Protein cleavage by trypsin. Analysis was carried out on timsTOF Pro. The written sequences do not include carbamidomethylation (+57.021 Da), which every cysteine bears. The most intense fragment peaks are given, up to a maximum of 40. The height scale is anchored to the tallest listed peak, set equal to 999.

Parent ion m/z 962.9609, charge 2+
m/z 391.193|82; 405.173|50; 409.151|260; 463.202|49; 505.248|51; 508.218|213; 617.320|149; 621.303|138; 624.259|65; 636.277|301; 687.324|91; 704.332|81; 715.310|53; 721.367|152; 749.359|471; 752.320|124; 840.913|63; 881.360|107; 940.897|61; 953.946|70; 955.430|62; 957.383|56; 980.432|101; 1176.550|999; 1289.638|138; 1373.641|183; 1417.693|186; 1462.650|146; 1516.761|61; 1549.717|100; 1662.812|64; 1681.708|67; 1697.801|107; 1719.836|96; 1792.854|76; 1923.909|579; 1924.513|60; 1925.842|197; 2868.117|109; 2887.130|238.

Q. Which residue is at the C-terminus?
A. Residue: lysine (K).

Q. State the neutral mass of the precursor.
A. 1923.907 Da = 2 × (m/z − 1.00728).

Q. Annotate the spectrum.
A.
y5 624.26
y6 752.32
y7 881.36
y8 980.43
y10 1176.55
y11 1289.64
y12 1417.69
y13 1516.76
b3 409.15
b4 508.22
b5 636.28
b6 749.36
a6 721.37
precursor-H2O 2+ 953.95
YVQ internal 391.19

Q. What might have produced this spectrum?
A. MNYVQLPVVEQETCSK
Assignment confidence: 0.99

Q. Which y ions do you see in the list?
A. y5, y6, y7, y8, y10, y11, y12 and y13.

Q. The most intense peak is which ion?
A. The annotation at m/z 1176.550 is y10, which stands for the last 10 residues (PVVEQETCSK), charge 1+.

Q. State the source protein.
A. Vitamin K-dependent protein C (c1r, A0A8C9YK73, Sander lucioperca), residues 629 to 644.